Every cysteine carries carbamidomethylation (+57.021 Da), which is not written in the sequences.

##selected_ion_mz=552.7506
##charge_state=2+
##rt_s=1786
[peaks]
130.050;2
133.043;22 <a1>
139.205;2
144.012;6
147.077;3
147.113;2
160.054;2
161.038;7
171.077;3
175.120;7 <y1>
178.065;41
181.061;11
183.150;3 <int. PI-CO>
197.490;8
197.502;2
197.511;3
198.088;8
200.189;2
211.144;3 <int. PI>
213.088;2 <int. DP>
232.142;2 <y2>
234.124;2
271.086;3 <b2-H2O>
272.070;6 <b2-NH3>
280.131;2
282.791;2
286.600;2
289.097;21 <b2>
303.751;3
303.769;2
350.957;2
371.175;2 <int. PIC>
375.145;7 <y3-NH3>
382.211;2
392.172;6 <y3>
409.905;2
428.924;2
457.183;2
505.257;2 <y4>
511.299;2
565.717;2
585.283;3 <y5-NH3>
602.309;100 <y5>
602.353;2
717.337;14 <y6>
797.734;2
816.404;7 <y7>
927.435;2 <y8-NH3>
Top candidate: CQVDPICGR, near certain
Modifications: only the fixed ones | Elemental formula: C43H73N15O15S2 | Error: +1.3 ppm | Explained intensity: 62% | Cleavages seen: 7 of 8 | Protein match: Fibrillin-1 (FBN1, F7CKI7) | Residues: 893-901 | Neutral mass: 1103.487 Da | Residues whose order the peaks leave open: C1-Q2

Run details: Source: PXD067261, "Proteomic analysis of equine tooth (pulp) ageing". The sample was prepared from Equus caballus. Sample conditions: material: dental pulp of cheek tooth; extract: guanidine hydrochloride extract. The digest was prepared with trypsin. Spectra from Q Exactive HF.